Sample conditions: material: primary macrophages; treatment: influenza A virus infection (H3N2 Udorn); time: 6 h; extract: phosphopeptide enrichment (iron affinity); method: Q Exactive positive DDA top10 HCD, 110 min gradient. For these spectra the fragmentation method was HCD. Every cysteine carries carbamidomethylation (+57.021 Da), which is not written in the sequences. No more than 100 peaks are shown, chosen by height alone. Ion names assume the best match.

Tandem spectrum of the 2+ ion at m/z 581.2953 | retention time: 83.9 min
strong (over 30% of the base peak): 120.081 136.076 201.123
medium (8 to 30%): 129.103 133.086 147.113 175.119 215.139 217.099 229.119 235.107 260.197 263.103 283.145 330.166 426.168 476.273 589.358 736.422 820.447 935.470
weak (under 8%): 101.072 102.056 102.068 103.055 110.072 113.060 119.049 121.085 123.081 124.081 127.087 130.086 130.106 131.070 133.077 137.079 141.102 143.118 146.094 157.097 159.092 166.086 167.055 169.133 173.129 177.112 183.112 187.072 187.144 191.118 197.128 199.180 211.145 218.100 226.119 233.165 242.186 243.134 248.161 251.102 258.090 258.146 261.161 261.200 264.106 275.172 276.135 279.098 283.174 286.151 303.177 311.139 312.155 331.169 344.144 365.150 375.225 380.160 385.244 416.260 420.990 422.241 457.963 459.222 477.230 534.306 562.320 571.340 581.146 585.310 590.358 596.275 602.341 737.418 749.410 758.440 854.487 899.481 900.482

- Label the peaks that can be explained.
    147.113 y1 +K
  260.197 y2 +L
  375.225 y3 +D
  476.273 y4 +T
  589.358 y5 +L
  736.422 y6 +F
  899.481 y7 +Y
  263.103 b2 +FD
  426.168 b3 +Y
  129.103 y1-H2O
  130.086 y1-NH3
  242.186 y2-H2O
  571.340 y5-H2O
  235.107 a2
  187.144 internal-LT-CO
  197.128 internal-LT-H2O
  201.123 internal-DL-CO
  215.139 internal-LT
  229.119 internal-DL
  233.165 internal-FL-CO
  251.102 internal-DY-CO
  261.161 internal-FL
  279.098 internal-DY
  283.145 internal-YF-CO
  311.139 internal-YF
  312.155 internal-LTD-H2O
  330.166 internal-LTD
  120.081 immonium F
  136.076 immonium Y
  121.085 immonium F iso1
  130.106 y1-H2O iso1
  137.079 immonium Y iso1
  261.200 y2 iso1
  264.106 b2 iso1
  331.169 internal-LTD iso1
  590.358 y5 iso1
  900.482 y7 iso1

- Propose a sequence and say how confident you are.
  FDYFLTDLK
Confidence in the match: 0.99
Alternative assignments: none